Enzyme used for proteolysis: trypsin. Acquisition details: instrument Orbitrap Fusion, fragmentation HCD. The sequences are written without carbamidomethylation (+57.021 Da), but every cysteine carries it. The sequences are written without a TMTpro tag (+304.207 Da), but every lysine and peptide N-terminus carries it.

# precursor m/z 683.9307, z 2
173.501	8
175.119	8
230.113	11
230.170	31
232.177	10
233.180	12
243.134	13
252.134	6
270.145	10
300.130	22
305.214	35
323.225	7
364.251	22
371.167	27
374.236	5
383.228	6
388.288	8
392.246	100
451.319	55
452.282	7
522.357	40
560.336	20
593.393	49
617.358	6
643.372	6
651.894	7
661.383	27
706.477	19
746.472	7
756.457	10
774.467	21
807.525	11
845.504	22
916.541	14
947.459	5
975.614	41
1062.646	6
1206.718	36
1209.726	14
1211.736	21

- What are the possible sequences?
  SPATIAAK
Posterior probability: 99%

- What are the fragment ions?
  PAT-H2O internal 252.13 | PAT internal 270.15 | intact tag 305.21 | a1 364.25 | PATI internal 383.23 | b1 392.25 | y1 451.32 | y2 522.36 | b3 560.34 | y3 593.39 | b4-H2O 643.37 | b4 661.38 | y4 706.48 | a5 746.47 | b5-H2O 756.46 | b5 774.47 | y5 807.53 | b6 845.50 | b7 916.54 | y7 975.61

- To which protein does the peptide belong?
  MTSS I-BAR domain containing 2 (Mtss2, D4A3S6), residues 426 to 433; the same sequence is also encoded elsewhere (other genes: 1).

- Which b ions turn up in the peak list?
  b1, b3, b4, b5, b6 and b7.

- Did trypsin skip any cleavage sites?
  No, none.

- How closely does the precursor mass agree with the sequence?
  The theoretical m/z is 683.9311, which gives an error of -0.6 ppm.